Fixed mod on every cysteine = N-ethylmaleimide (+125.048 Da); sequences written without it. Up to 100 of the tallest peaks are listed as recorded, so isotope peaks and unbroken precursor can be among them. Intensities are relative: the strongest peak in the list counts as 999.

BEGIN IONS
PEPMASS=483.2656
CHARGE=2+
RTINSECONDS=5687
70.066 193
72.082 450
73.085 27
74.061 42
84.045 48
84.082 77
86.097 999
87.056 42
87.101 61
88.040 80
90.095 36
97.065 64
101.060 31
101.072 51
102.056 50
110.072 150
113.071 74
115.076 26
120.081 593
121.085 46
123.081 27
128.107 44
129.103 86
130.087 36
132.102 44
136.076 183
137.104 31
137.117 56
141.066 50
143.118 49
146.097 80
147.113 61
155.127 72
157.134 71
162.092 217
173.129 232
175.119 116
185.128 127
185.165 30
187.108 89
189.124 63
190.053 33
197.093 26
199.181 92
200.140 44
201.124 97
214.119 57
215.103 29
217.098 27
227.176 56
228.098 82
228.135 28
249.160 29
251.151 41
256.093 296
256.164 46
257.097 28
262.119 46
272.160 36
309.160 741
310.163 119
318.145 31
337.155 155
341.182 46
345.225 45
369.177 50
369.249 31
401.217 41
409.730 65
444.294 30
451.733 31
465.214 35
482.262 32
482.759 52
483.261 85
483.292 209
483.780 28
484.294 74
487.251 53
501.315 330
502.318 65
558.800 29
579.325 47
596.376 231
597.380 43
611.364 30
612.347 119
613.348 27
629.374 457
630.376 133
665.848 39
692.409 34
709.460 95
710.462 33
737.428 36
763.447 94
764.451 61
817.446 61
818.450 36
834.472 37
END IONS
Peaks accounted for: 309.160 = a2, 120.081 = immonium F, 629.374 = y6, 72.082 = immonium V, 501.315 = y5, 136.076 = immonium Y, 337.155 = b2, 630.376 = y6 13C, 310.163 = a2 13C, 612.347 = y6-NH3, 175.119 = y1, 483.261 = p(2+), 146.097 = a1, 502.318 = y5 13C, 101.072 = immonium Q, 84.045 = immonium Q-NH3, 256.164 = int(GVV), 121.085 = immonium F 13C, 345.225 = y3, 465.214 = b3, 444.294 = y4, 73.085 = immonium V 13C, 613.348 = y6-NH3 13C
Hits:
1) (+26)-FYQGVVAR [0.55]

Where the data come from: Taxonomy: Drosophila melanogaster. The sample: strain: S2R+; material: cells; silac mix: Hakai knockdown (heavy) vs lacZ control knockdown (light), forward. The enzyme used for digestion was trypsin. MS instrument: Q Exactive Plus | fragmentation: HCD.